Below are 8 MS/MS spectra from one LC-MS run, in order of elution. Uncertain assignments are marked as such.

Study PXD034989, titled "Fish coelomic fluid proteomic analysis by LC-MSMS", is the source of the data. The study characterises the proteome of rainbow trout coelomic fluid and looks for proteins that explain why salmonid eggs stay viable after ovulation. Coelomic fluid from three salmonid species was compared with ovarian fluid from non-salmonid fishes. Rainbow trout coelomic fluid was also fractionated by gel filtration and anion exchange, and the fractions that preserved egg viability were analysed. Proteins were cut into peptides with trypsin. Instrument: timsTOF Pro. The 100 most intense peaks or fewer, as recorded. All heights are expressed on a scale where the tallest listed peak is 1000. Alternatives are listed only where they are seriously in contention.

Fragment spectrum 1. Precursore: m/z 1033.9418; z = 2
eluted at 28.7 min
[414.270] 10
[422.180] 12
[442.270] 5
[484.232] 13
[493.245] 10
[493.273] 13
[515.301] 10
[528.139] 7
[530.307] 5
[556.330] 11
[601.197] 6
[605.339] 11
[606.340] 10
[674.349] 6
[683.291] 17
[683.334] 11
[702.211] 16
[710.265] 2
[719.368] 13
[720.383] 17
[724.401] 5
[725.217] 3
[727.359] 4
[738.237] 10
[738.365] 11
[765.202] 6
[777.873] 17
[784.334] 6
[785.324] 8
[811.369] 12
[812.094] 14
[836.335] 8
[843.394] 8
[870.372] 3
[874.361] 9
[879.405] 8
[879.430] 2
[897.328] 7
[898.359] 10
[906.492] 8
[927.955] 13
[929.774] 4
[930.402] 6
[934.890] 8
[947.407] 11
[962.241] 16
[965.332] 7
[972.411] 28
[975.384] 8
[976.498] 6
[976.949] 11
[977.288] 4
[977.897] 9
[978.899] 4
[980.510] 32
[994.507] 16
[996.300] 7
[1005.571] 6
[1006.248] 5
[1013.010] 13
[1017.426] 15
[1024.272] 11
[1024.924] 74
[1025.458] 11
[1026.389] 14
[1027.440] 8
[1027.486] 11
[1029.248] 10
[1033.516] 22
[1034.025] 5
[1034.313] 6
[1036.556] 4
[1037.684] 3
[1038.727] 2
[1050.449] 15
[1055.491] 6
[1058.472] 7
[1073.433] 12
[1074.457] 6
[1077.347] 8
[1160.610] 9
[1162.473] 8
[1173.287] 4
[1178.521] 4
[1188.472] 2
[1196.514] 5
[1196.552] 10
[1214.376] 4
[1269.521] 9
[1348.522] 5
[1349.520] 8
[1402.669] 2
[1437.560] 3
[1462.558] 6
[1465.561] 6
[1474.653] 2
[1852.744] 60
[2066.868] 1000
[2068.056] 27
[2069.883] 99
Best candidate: ITGGLYNC[Carbamidomethyl]DTTSTSSSC[Carbamidomethyl]SR 90%
Fragment annotation: 422.180 -> y3, 683.291 -> y6, 784.334 -> y7, 972.411 -> y9, 1073.433 -> y10, 1188.472 -> y11, 1348.522 -> y12, 1462.558 -> y13, 898.359 -> y16^2, 1852.744 -> y17, 442.270 -> b5, 605.339 -> b6, 719.368 -> b7, 879.405 -> b8, 1196.514 -> b11, 1178.521 -> b11-18, 414.270 -> a5, 1024.924 -> parent-18^2, 2066.868 -> parent

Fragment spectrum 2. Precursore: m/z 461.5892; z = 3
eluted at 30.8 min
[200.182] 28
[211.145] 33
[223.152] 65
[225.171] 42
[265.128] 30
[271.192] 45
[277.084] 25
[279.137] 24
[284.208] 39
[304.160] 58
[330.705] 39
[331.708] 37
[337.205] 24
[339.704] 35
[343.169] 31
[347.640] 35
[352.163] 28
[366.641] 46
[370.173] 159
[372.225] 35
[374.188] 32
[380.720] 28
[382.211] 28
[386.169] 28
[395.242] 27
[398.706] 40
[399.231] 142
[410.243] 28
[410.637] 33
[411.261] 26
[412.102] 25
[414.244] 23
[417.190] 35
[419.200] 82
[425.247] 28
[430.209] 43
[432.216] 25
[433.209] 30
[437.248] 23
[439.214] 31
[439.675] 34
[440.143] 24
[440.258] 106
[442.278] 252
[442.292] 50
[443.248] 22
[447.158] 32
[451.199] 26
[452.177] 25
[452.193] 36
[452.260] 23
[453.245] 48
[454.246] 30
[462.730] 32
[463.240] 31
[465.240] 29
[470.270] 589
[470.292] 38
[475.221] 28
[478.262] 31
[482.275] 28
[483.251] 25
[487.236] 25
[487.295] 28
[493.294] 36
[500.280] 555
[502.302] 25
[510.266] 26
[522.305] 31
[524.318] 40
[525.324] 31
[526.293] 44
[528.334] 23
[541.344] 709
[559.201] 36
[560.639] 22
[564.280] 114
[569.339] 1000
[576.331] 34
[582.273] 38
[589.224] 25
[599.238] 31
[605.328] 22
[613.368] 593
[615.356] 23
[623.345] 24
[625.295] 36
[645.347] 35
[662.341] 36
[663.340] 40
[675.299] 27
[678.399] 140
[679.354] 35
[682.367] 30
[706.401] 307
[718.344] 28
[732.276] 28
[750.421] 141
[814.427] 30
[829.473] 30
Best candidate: RIEAVHLLM[Oxidation]ER 99%
Fragment annotation: 304.160 -> y2, 451.199 -> y3, 564.280 -> y4, 814.427 -> y6, 399.231 -> b3, 470.270 -> b4, 569.339 -> b5, 706.401 -> b6, 410.243 -> b7^2, 500.280 -> y4-64, 613.368 -> y5-64, 750.421 -> y6-64, 398.706 -> y6-18^2, 605.328 -> y10-17^2, 382.211 -> b3-17, 452.260 -> b4-18, 453.245 -> b4-17, 442.278 -> a4, 541.344 -> a5, 678.399 -> a6, 440.258 -> parent-64^3, 454.246 -> b4-17+i

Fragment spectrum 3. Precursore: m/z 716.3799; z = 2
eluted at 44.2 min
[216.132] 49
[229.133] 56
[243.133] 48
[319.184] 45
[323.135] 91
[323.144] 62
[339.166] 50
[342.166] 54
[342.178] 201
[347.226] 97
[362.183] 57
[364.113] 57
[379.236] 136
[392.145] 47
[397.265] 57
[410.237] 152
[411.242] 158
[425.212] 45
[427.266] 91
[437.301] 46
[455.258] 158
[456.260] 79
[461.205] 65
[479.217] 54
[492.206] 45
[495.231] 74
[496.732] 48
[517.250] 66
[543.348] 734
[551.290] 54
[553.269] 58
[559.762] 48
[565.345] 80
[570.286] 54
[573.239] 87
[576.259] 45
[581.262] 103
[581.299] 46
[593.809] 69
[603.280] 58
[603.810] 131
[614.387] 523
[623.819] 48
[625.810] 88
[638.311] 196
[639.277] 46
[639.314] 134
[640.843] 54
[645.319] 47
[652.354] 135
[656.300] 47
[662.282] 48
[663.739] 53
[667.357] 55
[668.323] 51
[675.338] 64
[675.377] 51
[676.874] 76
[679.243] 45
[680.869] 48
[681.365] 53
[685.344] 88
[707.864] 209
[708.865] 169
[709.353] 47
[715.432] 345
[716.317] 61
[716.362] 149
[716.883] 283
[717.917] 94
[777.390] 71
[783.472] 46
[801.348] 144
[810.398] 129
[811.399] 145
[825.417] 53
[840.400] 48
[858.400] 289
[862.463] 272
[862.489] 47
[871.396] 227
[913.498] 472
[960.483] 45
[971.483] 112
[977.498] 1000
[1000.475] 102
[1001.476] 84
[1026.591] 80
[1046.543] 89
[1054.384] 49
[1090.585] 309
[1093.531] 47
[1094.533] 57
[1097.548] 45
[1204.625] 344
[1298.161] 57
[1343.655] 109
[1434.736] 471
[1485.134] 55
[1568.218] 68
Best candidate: AGVNIDM[Oxidation]TAPVTVK 99%
Fragment annotation: 347.226 -> y3, 543.348 -> y5, 614.387 -> y6, 862.463 -> y8, 977.498 -> y9, 1090.585 -> y10, 1204.625 -> y11, 652.354 -> y12^2, 680.869 -> y13^2, 342.178 -> b4, 455.258 -> b5, 570.286 -> b6, 913.498 -> y9-64, 960.483 -> y9-17, 593.809 -> y11-18^2, 553.269 -> b6-17, 801.348 -> b8-17, 871.396 -> b9-18, 427.266 -> a5, 707.864 -> parent-17^2, 456.260 -> b5+i, 681.365 -> y13^2+i
Another precursor seems to contribute: ELAM[Oxidation]LGYGTM[Oxidation]VSK/2 at m/z 716.35, with 243.133 -> b2, 461.205 -> b4, 581.299 -> y5, 858.400 -> y8, 971.483 -> y9

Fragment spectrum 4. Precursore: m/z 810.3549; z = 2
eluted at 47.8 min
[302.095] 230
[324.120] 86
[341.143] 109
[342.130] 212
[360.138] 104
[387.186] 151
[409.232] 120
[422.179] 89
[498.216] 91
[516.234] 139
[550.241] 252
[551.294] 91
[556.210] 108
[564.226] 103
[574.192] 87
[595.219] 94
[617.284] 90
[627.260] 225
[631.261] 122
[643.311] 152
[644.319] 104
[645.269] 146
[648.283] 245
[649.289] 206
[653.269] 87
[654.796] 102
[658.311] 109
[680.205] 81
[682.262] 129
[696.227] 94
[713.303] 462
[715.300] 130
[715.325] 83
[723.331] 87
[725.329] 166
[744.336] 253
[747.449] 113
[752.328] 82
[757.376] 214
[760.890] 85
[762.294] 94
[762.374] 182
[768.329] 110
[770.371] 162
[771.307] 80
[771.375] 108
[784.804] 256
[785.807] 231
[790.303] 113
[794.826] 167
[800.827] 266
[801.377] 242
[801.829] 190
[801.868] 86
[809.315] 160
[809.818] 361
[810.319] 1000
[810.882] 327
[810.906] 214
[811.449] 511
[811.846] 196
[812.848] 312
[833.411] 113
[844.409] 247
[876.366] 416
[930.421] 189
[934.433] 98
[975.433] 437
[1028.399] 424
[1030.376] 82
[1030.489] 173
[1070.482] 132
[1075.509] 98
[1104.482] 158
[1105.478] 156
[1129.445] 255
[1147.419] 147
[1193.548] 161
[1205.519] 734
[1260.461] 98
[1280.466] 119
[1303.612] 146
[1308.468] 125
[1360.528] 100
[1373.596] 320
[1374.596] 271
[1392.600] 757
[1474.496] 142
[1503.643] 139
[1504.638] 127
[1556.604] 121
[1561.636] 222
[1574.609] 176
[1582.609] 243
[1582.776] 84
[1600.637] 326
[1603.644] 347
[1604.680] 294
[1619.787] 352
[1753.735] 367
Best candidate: DEGITEVYYQC[Carbamidomethyl]SR 99%
Fragment annotation: 422.179 -> y3, 550.241 -> y4, 713.303 -> y5, 876.366 -> y6, 975.433 -> y7, 1104.482 -> y8, 1205.519 -> y9, 302.095 -> b3, 516.234 -> b5, 645.269 -> b6, 744.336 -> b7, 1070.482 -> b9, 498.216 -> b5-18, 627.260 -> b6-18, 1105.478 -> y8+i

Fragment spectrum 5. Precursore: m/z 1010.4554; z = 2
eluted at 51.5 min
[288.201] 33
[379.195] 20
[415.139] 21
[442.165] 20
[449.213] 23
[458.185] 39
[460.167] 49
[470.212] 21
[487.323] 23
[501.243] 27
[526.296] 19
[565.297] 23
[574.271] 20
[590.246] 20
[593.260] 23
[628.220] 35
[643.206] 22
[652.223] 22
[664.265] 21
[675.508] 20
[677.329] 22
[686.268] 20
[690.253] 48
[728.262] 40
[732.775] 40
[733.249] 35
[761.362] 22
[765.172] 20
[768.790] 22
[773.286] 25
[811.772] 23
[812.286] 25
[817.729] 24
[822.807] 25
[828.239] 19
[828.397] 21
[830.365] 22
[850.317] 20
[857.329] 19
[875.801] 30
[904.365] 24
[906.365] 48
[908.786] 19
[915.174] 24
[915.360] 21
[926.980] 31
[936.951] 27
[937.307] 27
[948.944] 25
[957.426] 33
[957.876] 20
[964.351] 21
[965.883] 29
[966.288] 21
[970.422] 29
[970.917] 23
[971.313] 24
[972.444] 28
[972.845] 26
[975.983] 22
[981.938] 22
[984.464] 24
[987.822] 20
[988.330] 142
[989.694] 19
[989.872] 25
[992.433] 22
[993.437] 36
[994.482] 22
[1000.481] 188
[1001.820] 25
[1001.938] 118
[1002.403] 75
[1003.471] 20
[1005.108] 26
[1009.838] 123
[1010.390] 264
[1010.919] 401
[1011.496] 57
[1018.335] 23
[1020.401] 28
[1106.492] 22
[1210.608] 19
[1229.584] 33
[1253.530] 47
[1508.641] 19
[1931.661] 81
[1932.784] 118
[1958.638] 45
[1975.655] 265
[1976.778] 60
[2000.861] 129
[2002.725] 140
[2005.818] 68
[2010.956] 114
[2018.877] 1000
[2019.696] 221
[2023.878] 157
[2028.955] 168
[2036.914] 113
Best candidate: ENDTTETTQPDNWAELR 90%
Fragment annotation: 288.201 -> y2, 1000.481 -> y8, 1229.584 -> y10, 460.167 -> b4, 690.253 -> b6, 1020.401 -> b9, 773.286 -> b7-18, 1002.403 -> b9-18, 1001.938 -> parent-17^2

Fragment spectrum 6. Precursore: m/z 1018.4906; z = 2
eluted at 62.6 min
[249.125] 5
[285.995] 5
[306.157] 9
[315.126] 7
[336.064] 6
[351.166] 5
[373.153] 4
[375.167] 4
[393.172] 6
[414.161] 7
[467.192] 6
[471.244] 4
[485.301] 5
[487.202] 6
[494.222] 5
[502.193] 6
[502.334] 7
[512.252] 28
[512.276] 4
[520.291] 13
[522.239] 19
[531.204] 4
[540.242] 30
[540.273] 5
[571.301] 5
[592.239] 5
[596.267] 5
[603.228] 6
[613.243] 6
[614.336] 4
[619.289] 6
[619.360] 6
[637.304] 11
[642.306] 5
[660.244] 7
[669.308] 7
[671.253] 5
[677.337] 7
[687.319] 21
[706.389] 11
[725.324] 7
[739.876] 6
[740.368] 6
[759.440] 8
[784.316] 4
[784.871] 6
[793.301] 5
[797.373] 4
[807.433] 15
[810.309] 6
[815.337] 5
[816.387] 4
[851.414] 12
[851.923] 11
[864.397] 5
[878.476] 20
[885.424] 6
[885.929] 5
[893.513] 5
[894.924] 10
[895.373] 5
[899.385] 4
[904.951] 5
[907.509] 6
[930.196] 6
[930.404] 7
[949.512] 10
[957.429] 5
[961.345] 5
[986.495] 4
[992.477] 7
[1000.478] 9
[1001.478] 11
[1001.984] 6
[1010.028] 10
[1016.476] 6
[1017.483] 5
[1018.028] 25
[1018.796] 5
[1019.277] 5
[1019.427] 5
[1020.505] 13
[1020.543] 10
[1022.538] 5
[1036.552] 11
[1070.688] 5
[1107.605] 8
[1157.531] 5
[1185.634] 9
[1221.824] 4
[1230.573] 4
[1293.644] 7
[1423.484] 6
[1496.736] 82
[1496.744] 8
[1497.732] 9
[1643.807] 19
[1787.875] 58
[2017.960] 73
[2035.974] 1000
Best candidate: TFSGFPSEYNFQENLKK 90%
Fragment annotation: 502.334 -> y4, 759.440 -> y6, 1020.543 -> y8, 1496.736 -> y12, 1643.807 -> y13, 1787.875 -> y15, 249.125 -> b2, 393.172 -> b4, 540.242 -> b5, 637.304 -> b6, 485.301 -> y4-17, 739.876 -> y12-18^2, 740.368 -> y12-17^2, 885.424 -> y15-18^2, 375.167 -> b4-18, 522.239 -> b5-18, 619.289 -> b6-18, 512.252 -> a5, 2035.974 -> parent, 885.929 -> y15-18^2+i, 1497.732 -> y12+i
Another precursor seems to contribute: VELSEEGADASAATSVTIMR/2 at m/z 1018.99, with 306.157 -> y2, 520.291 -> y4, 619.360 -> y5, 687.319 -> b6, 706.389 -> y6, 807.433 -> y7, 878.476 -> y8, 930.404 -> b9, 949.512 -> y9, 1036.552 -> y10, 1293.644 -> y13

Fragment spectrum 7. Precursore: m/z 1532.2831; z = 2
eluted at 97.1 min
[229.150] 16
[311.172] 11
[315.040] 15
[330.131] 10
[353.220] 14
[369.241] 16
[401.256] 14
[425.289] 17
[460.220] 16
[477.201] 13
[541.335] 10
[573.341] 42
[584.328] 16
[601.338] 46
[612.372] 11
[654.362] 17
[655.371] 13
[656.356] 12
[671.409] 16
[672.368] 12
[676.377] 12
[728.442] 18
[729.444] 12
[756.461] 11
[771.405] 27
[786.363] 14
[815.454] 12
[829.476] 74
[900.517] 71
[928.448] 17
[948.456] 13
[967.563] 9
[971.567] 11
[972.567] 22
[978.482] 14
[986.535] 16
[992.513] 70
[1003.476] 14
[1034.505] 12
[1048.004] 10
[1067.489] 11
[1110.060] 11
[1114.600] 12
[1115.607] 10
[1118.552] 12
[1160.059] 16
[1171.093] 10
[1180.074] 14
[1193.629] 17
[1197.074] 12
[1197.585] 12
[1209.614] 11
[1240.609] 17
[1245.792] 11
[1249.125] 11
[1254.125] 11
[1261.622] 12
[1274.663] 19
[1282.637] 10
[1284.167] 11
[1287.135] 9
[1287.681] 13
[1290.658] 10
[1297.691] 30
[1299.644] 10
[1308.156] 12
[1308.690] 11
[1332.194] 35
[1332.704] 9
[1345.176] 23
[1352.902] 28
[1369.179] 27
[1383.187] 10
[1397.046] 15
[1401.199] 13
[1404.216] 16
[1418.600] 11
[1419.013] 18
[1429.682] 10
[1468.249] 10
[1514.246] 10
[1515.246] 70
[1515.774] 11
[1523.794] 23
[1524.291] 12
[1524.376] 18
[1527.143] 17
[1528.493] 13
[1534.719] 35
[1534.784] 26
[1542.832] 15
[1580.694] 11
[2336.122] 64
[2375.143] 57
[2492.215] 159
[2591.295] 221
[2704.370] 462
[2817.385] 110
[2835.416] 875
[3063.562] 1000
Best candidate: VFIIELTVPWEDSVDEAYERKIAMPI 60%
Fragment annotation: 229.150 -> y2, 1534.784 -> y13, 2704.370 -> b23, 2835.416 -> b24, 1287.135 -> y22-18^2, 2375.143 -> b20-17, 1308.156 -> b22-18^2, 3063.562 -> parent

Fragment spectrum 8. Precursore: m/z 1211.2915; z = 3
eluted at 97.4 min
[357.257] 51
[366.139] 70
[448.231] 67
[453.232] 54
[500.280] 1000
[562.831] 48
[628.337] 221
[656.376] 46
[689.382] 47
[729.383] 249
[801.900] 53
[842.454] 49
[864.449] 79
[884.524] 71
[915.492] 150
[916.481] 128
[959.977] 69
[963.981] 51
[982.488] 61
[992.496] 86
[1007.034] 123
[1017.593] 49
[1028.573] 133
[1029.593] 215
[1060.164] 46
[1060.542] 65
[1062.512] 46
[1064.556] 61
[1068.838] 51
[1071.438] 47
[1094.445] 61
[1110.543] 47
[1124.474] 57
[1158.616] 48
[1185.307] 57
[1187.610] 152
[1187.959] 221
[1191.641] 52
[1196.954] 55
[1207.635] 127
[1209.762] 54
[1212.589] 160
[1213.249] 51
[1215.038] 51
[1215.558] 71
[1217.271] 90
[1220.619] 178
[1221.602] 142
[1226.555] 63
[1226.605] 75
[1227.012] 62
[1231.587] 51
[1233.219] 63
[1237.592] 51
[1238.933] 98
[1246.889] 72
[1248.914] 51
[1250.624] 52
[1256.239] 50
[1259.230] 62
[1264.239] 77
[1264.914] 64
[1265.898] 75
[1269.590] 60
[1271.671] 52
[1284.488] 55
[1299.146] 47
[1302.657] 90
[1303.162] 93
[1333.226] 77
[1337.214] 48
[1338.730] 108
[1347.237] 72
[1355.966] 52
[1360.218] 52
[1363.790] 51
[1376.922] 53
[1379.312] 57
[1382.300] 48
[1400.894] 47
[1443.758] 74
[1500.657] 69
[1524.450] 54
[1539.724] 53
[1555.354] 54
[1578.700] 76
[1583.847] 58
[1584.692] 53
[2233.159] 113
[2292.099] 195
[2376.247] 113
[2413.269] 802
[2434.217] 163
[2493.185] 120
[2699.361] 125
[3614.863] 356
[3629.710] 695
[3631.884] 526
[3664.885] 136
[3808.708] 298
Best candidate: IQYSLTGTGADLPPVGLFTVDSNSGILSVTQPLDR 90%
Fragment annotation: 500.280 -> y4, 628.337 -> y5, 729.383 -> y6, 915.492 -> y8, 1028.573 -> y9, 864.449 -> b8, 992.496 -> b10, 1220.619 -> b12, 2233.159 -> b22, 2434.217 -> b24, 1347.237 -> y26-18^2, 2699.361 -> b27-18, 3631.884 -> parent